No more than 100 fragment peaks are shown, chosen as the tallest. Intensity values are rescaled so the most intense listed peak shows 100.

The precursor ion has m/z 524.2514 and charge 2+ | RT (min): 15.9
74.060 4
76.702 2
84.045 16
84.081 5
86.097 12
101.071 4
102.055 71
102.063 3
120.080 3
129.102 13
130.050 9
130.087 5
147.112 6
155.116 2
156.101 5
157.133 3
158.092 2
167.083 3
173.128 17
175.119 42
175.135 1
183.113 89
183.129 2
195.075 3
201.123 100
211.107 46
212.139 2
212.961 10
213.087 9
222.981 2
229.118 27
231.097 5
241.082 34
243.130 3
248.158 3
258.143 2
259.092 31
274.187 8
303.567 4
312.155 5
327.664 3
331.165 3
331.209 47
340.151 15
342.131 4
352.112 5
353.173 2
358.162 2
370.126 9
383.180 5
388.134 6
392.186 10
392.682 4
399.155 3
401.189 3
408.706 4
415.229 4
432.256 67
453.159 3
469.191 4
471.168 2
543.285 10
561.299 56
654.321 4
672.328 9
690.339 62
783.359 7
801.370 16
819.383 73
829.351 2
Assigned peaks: 201.123 (a2); 819.383 (y7); 102.055 (a1); 432.256 (y4); 690.339 (y6); 561.299 (y5); 331.209 (y3); 211.107 (b2-H2O); 175.119 (y1); 241.082 (int EE-H2O); 259.092 (int EE); 229.118 (b2); 84.045 (Imm-E-H2O); 801.370 (y7-H2O); 340.151 (b3-H2O); 543.285 (y5-H2O); 370.126 (int EEE-H2O); 672.328 (y6-H2O); 213.087 (int ET-H2O); 274.187 (y2); 388.134 (int EEE); 231.097 (int ET); 469.191 (b4-H2O); 74.060 (Imm-T); 415.229 (y4-NH3); 401.189 (y7-H2O^2); 258.143 (int TGV); 158.092 (y1-NH3); 358.162 (b3)
Likeliest peptide: EVEEETGVR
Reliability: 99%
Also possible: none in contention
Error: +0.2 ppm
Share of listed intensity explained: 74%
Bond coverage: 7 of 8
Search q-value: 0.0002
Protein: Hypoxia up-regulated protein 1 (HYOU1, A0A3Q1MJM1)
Neutral mass: 1046.488 Da
Stretches of unproven order: E1-V2

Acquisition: organism=Bos taurus. Protein digestion was performed with trypsin. Analysis was carried out on Q Exactive HF.